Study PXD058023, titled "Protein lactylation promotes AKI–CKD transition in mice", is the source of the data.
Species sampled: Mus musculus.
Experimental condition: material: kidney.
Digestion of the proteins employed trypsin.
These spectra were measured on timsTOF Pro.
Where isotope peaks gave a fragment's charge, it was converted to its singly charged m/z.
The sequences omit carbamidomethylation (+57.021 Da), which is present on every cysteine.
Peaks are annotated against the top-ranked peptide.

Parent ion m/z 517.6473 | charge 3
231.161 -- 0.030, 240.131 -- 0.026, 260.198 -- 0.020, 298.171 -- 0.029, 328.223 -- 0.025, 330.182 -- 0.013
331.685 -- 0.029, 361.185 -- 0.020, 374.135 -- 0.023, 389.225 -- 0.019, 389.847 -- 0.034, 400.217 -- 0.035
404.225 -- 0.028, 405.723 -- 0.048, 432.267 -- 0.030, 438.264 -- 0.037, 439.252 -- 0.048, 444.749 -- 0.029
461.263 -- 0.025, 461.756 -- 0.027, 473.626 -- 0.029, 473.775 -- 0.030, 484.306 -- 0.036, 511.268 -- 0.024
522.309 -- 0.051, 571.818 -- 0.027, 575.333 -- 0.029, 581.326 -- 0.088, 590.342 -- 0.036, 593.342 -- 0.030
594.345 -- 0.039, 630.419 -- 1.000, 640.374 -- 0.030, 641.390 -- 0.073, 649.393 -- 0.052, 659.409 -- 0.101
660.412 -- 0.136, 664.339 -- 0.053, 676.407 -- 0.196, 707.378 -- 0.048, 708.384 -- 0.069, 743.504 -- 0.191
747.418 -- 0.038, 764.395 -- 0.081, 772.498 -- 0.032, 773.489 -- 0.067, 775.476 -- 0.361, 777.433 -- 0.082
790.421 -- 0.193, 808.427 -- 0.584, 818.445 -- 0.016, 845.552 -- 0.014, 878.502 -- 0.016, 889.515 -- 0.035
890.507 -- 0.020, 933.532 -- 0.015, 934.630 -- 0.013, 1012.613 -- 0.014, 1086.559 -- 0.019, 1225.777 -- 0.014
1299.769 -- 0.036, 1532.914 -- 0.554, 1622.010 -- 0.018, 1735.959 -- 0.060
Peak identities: y2 (260.198), int(LK[hydroxyisobutyryl]) (328.223), int(K[hydroxyisobutyryl]AN) (400.217), b8++ (461.263), b4 (522.309), b5-H2O (575.333), b5 (593.342), y6 (630.419), b6 (707.378), y7 (743.504), b7-H2O (790.421), b7 (808.427), y10-NH3 (1012.613)
Leading candidate: GHLK[hydroxyisobutyryl]ANTIGISLIK
Match confidence: low